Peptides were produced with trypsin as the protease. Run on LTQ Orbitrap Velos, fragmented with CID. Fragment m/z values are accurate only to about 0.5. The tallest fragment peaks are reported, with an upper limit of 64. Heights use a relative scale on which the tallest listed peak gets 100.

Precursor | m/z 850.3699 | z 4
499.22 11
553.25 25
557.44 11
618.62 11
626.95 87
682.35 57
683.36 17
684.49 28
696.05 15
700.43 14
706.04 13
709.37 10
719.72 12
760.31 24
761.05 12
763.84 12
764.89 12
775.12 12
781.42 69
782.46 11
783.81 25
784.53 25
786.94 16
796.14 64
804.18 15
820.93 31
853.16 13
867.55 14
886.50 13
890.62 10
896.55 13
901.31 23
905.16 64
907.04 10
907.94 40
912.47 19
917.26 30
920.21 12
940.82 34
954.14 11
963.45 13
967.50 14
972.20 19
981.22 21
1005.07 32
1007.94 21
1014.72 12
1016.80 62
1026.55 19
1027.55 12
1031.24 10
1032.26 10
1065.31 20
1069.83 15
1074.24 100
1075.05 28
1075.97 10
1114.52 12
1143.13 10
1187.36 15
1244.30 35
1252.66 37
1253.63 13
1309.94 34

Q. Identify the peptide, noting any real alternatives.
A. EHMPTLEEFFEEAIEQADPENMVENEYK
Estimated confidence: 99%

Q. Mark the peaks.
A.
553.25: y4
682.35: y5 +E
781.42: y6 +V
912.47: y7 +M
1026.55: y8 +N
1252.66: y10 +PE
626.95: y10++
684.49: y11++ +D
905.16: y15++
940.82: y16++ +A
1005.07: y17++ +E
1069.83: y18++ +E
1143.13: y19++ +F
709.37: b6
967.50: b8 +EE
1114.52: b9 +F
696.05: b11++ +FE
796.14: b13++ +EA
917.26: b15++ +IE
981.22: b16++ +Q
1016.80: b17++ +A
1074.24: b18++ +D
1187.36: b20++ +PE
1244.30: b21++ +N
1309.94: b22++ +M
907.94: b15-H2O++
683.36: y5 M+1
782.46: y6 M+1
1027.55: y8 M+1
1253.63: y10 M+1

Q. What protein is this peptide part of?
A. THO complex subunit 1 (THOC1, Q96FV9), residues 458 to 485.

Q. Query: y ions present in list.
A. y4, y5, y6, y7, y8, y10, y11, y15, y16, y17, y18 and y19.

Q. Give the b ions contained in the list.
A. b6, b8, b9, b11, b13, b15, b16, b17, b18, b20, b21 and b22.

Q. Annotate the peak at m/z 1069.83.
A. The ion observed at m/z 1069.83 is y18++. It represents the last 18 residues (EEAIEQADPENMVENEYK), charge 2+.